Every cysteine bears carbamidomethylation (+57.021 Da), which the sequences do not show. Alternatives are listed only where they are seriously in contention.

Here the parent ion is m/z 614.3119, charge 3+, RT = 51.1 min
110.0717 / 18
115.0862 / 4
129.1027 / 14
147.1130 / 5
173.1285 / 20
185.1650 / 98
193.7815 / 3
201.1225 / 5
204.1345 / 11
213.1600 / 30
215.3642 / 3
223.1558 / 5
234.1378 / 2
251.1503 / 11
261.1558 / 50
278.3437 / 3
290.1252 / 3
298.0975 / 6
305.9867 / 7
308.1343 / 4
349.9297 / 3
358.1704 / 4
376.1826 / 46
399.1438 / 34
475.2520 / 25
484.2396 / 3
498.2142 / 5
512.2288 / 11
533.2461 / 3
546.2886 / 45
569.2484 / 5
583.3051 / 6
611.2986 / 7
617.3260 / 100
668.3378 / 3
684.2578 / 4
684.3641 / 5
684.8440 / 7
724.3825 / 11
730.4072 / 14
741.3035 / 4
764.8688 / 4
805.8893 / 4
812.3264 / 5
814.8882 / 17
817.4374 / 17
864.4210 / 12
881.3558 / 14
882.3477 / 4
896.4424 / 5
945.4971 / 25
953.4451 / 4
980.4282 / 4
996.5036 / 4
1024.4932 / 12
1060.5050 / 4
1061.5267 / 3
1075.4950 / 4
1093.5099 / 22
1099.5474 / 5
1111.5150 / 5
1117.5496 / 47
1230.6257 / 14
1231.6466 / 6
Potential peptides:
1. IVTCHLGN(deam)GASIAAVDGGK (confidence 98%)
Modifications: deamidation on N8
Molecular formula: C77H129N23O27S
Calculated mass: 1839.9149 Da
Error: -0.6 ppm
Explained intensity: 86%
Bonds covered: 15 of 18
Protein match: Acetate kinase (ackA, Q18B36)
Protein positions: 205-223
Residues whose order the peaks leave open: T3-H5, G7-N8
Identified fragments: 147.1130 is y1; 204.1345 is y2; 261.1558 is y3; 376.1826 is y4; 475.2520 is y5; 546.2886 is y6; 617.3260 is y7; 730.4072 is y8; 817.4374 is y9; 945.4971 is y11; 1117.5496 is y13; 1230.6257 is y14; 814.8882 is y17^2; 864.4210 is y18^2; 213.1600 is b2; 611.2986 is b5; 724.3825 is b6; 953.4451 is b9; 1024.4932 is b10; 1111.5150 is b11; 129.1027 is y1-H2O; 358.1704 is y4-H2O; 1099.5474 is y13-H2O; 805.8893 is y17-H2O^2; 1093.5099 is b11-H2O; 185.1650 is a2; 583.3051 is a5; 173.1285 is int(VT-CO); 201.1225 is int(VT); 223.1558 is int(HL-CO); 251.1503 is int(HL); 298.0975 is int(CH); 399.1438 is int(TCH); 498.2142 is int(VTCH); 512.2288 is int(TCHL); 110.0717 is imm. H

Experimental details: Organism: Clostridioides difficile 630. Sample details: strain: 630; material: spores; extract: total spore proteins, urea 8 M. Protease for the digest: trypsin. The fragmentation method was HCD, and the measurements were made on Q Exactive HF.